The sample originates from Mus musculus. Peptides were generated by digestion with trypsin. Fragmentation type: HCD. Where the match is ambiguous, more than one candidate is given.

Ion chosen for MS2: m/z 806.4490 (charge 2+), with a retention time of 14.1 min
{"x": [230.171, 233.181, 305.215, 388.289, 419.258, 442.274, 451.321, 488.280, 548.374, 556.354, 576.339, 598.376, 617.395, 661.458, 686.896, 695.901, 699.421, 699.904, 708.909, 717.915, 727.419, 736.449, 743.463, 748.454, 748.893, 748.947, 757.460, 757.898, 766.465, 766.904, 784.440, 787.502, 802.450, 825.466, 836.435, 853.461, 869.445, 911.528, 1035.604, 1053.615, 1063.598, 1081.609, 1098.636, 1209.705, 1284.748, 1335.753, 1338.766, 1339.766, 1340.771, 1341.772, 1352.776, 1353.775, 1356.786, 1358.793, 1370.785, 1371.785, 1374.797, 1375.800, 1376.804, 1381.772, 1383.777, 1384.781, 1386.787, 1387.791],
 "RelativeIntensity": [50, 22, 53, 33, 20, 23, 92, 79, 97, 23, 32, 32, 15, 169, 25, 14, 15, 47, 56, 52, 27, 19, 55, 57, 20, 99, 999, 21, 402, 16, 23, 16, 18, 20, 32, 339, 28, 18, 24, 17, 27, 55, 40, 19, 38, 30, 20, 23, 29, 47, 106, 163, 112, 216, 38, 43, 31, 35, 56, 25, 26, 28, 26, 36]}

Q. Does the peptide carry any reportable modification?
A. Yes: a TMTpro tag on the N-terminus, phosphorylation on S5 and a TMTpro tag on K8.

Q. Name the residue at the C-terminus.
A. Lysine, K.

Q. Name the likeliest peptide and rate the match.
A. [TMTpro]-HREGS[Phospho]PLK[TMTpro], 99%

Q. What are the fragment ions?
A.
y1	451.32
y3	661.46
b1	442.27
b2	598.38
b3	727.42
b4	784.44
y5-H3PO4	787.50
b5-H3PO4	853.46
b7-H3PO4	1063.60
a3	699.42
precursor-H3PO4++	757.46
cleaved tag	305.22

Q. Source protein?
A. Ermin (Ermn, Q5EBJ4), residues 207 to 214.